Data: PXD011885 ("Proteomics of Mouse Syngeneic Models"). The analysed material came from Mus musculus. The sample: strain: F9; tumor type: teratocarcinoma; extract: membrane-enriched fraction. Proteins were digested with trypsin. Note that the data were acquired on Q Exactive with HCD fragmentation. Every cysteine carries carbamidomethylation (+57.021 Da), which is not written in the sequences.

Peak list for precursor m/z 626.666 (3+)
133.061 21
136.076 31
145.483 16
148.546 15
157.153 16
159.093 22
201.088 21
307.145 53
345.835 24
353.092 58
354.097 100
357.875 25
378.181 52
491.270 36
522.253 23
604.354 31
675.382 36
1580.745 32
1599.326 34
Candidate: QEVTVIEFQEAILACK
Probability: 90%
Modified residues: only the fixed ones | From protein: Junctional adhesion molecule B (Jam2, Q9JI59) | Protein's organism: Mus musculus | Observed mass: 1876.976 Da | Order taken from the database: Q1-E10, C15-K16
Assigned peaks:
y2: 307.15
y3: 378.18
y4: 491.27
y5: 604.35
y6: 675.38